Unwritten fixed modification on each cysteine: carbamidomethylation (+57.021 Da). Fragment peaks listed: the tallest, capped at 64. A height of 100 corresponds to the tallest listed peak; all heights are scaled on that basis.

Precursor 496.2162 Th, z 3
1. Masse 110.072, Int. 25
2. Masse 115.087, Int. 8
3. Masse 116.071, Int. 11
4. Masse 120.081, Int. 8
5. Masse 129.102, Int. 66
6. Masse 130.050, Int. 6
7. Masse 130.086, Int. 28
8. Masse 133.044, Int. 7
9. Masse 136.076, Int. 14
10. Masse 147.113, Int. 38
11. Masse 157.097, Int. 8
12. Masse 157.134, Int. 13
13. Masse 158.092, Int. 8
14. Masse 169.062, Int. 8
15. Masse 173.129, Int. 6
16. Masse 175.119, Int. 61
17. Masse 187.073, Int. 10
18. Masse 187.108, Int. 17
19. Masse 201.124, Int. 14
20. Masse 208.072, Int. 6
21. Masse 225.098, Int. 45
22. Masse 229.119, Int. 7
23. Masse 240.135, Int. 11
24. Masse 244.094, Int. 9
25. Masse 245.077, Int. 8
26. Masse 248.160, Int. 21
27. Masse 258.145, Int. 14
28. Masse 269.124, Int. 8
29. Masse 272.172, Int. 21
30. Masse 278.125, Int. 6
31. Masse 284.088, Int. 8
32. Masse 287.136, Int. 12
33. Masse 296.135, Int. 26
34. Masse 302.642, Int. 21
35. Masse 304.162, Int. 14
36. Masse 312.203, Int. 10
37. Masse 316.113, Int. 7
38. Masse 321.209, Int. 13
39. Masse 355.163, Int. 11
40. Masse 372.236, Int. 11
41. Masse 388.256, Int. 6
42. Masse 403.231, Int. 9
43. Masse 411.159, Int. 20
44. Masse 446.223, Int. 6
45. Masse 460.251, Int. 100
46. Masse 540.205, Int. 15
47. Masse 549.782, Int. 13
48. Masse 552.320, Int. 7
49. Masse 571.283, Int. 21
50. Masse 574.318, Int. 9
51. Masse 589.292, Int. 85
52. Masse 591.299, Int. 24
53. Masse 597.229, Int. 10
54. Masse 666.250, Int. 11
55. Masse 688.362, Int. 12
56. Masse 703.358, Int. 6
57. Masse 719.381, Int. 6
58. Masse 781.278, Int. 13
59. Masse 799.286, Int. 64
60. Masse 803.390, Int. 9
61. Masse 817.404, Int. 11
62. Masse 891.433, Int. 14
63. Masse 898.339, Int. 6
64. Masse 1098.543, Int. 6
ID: SHADEGSDVEGVER (very likely)
PTMs: none
Intensity explained: 61%
Bond coverage: 12 of 13
Protein: Prokaryotic membrane lipoprotein lipid (EmuJ_000316400, A0A068XV88)
Residues: 196-209
Neutral mass: 1485.627 Da
Fragment annotation:
  175.119 y1
  304.162 y2
  403.231 y3
  460.251 y4
  589.292 y5
  688.362 y6
  803.390 y7
  225.098 b2
  296.135 b3
  411.159 b4
  540.205 b5
  597.229 b6
  799.286 b8
  158.092 y1-NH3
  287.136 y2-NH3
  571.283 y5-H2O
  278.125 b3-H2O
  666.250 b7-H2O
  781.278 b8-H2O
  129.102 internal GV-CO
  157.097 internal GV
  187.073 internal AD
  201.124 internal VE-CO
  229.119 internal VE
  245.077 internal DE
  316.113 internal ADE
  110.072 immonium H

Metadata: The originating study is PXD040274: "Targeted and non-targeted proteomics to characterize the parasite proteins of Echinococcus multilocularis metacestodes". The analysed material came from Echinococcus multilocularis. The sample: material: metacestode vesicle tissue; method: nanoLC C18, Q Exactive, data-dependent label-free. The proteins underwent trypsin digestion. Method used for fragmentation: HCD.